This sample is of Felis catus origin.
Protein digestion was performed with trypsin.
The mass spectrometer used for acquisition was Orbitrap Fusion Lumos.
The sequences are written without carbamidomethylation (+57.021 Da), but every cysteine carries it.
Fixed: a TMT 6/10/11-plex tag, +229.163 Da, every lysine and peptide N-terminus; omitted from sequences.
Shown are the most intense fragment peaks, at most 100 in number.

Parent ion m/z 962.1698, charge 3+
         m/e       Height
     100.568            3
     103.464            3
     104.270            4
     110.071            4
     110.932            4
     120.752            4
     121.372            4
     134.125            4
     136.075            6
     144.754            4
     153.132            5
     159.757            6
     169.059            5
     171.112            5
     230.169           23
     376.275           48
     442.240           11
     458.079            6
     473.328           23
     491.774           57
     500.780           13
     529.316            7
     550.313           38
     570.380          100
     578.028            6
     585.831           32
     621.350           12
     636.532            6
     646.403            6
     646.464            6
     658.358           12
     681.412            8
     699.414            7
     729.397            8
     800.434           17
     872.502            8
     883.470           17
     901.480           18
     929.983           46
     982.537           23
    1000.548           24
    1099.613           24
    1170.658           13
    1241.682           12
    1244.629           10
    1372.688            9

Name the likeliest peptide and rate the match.
* EVAEAATVVAAAEAGAGEDASSQPPK: very strong

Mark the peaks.
internal VA (171.112), cleaved tag (230.169), y1 (376.275), y2 (473.328), b3 (529.316), y3 (570.380), b4 (658.358), y4-NH3 (681.412), b5 (729.397), b6 (800.434), y6 (872.502), b7-H2O (883.470), b7 (901.480), b8-H2O (982.537), b8 (1000.548), b9 (1099.613), b10 (1170.658), b11 (1241.682), y10 (1244.629), y12 (1372.688)

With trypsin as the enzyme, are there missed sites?
No, none.

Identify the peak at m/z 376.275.
m/z 376.275: y1, the last residue (K), charge 1+.

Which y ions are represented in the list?
y1, y2, y3, y6, y10 and y12.

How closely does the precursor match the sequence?
Theoretical m/z 962.1695; mass error +0.3 ppm.